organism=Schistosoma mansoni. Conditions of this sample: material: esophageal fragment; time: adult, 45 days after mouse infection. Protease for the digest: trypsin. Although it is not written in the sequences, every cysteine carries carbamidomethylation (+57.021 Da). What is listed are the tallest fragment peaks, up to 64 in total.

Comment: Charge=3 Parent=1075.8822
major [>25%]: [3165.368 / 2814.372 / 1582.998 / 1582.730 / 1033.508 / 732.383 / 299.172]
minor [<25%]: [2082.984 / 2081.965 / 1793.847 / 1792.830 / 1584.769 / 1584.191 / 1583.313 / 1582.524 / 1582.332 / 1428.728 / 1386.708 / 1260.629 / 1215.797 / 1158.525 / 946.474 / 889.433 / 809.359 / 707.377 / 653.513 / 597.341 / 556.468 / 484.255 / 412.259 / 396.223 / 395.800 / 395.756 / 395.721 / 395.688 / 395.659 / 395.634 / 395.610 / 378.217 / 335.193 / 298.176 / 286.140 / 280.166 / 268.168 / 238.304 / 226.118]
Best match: GLQIPLSWIPGRDGFCPAGAVSVDNICVAR
Assignment confidence: high
Formula: C142H225N41O41S2; Calculated mass: 3224.6223 Da; Bonds covered: 8 of 29; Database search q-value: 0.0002; Protein match: DUF3421 domain-containing protein (A0A3Q0KSA4); Location: 7-36; Protein's organism: Schistosoma mansoni; Stretches of unproven order: G1-Q3, P5-D13, G14-C16, P17-A18, G19-V21, V23-D24, N25-R30
Marked peaks:
226.118 → PAG internal
268.168 → IPG internal
280.166 → PLS-H2O internal
298.176 → PLS internal
299.172 → b3
396.223 → PAGAV internal
412.259 → b4
484.255 → PLSW internal
597.341 → PLSWI internal
732.383 → y6
946.474 → y8
1033.508 → y9
1260.629 → y12
1428.728 → y14
1792.830 → y17
1793.847 → y17 13C
2814.372 → y26